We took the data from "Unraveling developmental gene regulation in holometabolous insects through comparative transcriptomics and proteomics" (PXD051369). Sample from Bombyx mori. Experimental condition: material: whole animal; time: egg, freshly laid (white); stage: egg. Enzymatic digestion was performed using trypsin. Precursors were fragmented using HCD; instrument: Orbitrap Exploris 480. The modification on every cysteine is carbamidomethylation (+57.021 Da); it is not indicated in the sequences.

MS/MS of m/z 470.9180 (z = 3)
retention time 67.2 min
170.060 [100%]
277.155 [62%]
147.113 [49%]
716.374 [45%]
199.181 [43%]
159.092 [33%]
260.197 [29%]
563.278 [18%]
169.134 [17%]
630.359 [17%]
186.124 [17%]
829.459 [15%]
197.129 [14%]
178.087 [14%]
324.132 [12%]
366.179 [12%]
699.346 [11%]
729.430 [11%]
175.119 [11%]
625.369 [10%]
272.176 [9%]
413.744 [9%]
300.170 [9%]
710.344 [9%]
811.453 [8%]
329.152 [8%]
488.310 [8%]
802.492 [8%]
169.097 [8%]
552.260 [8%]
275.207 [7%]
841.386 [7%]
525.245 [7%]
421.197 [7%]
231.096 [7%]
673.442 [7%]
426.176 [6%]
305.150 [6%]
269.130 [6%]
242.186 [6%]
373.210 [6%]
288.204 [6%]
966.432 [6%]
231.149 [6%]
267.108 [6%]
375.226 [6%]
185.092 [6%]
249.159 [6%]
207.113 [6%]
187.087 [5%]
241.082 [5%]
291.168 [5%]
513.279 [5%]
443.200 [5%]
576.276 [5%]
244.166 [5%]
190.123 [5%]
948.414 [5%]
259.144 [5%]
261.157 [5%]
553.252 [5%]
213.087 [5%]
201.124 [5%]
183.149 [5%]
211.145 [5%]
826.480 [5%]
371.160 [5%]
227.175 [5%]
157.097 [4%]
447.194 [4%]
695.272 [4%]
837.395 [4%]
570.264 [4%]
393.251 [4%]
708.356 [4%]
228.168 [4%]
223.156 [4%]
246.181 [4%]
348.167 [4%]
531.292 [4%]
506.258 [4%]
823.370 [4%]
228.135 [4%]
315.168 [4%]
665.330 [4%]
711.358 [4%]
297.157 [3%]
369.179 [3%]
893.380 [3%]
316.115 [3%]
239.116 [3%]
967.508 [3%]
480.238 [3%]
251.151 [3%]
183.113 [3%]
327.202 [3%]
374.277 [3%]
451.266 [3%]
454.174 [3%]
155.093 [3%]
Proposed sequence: GKEEGVWHIDLK (very strong)
Calculated mass: 1409.7303 Da | Mass error: +1.3 ppm | Matched intensity: 19% | Bonds covered: 8 of 11 | Taxon: Bombyx mori | Stretches of unproven order: G1-K2, E4-V6
Fragment ions: [(147.11, "y(1)"), (159.09, "imm(W)"), (169.10, "b(2)-17"), (186.12, "b(2)"), (242.19, "y(2)-18"), (260.20, "y(2)"), (297.16, "b(3)-18"), (315.17, "b(3)"), (375.23, "y(3)"), (488.31, "y(4)"), (576.28, "b(10)^2"), (625.37, "y(5)"), (811.45, "y(6)")]
Further peaks fit a co-eluting peptide: LPVVENIR, charge 2, m/z 470.28; its peaks: y(1) 175.12, b(2) 211.15, y(2) 288.20, y(4) 531.29, y(5) 630.36, y(6) 729.43, y(7) 826.48